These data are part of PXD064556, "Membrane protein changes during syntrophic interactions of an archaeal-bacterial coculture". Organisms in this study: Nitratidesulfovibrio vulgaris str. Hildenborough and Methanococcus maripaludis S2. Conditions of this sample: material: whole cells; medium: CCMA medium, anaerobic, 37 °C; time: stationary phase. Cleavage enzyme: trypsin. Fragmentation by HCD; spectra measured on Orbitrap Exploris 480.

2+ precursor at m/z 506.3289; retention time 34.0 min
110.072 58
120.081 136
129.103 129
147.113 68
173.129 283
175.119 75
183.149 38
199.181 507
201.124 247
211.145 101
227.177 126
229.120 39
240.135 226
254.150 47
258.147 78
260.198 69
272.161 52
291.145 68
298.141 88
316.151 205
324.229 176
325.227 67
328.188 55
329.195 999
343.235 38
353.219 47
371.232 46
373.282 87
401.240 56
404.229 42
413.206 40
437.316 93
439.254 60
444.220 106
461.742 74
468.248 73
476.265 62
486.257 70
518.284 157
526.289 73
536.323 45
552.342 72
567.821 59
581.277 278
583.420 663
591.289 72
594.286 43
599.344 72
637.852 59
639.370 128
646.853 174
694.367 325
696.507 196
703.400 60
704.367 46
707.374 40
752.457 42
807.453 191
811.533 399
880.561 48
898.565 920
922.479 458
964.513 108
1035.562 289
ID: ISDIPLLLK (prob. 99%)
Elemental formula: C48H86N10O13
Precursor error: +5.6 ppm
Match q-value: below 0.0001
From protein: Succinate--CoA ligase [ADP-forming] subunit alpha (sucD, Q6LYN5)
Protein positions: 277-285
Neutral mass: 1010.643 Da
Ions assigned: 147.113 = y1, 260.198 = y2, 373.282 = y3, 583.420 = y5, 696.507 = y6, 811.533 = y7, 898.565 = y8, 201.124 = b2, 316.151 = b3, 526.289 = b5, 639.370 = b6, 752.457 = b7, 129.103 = y1-H2O, 880.561 = y8-H2O, 298.141 = b3-H2O, 173.129 = a2, 324.229 = int(IPL), 413.206 = int(SDIP), 437.316 = int(IPLL), 439.254 = int(DIPL)
Another precursor seems to contribute: ILGTVIDILHDPGR, 3+, precursor 506.96. Ions: 175.119 = y1, 227.177 = b2, 329.195 = y3, 444.220 = y4, 694.367 = y6, 807.453 = y7, 922.479 = y8, 1035.562 = y9